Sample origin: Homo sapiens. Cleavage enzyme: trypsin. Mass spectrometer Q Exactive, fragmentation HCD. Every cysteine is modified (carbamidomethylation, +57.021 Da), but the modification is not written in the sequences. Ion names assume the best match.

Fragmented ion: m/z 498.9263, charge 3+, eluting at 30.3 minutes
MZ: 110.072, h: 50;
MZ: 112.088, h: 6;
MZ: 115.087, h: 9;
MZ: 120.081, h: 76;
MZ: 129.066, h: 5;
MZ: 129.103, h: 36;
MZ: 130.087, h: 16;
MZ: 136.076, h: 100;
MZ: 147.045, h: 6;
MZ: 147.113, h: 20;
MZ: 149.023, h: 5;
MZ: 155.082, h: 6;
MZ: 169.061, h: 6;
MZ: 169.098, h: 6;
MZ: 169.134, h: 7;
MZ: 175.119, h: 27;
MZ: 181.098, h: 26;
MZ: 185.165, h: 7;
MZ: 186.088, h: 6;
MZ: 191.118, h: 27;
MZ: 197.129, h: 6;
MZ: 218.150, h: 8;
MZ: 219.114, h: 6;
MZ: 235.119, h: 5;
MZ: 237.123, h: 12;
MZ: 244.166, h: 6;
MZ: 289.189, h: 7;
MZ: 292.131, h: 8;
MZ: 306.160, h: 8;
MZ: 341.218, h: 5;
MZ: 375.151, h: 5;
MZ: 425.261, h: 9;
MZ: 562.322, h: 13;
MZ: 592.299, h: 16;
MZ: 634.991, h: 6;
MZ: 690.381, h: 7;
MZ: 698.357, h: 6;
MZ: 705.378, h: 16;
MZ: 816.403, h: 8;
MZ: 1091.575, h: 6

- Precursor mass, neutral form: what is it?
  First m/z − 1.00728, then × 3: 1493.757 Da.

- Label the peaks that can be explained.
  y1 +R = 175.119 | y3 +HL = 425.261 | y4 +H = 562.322 | y5 +Q = 690.381 | y9 = 1091.575 | b2 +AF = 219.114 | a2 = 191.118 | imm. H = 110.072 | imm. R-NH3 = 112.088 | imm. F = 120.081

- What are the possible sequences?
  AFGQSSNLQHHLR, 0.99

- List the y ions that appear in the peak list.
  y1, y3, y4, y5 and y9.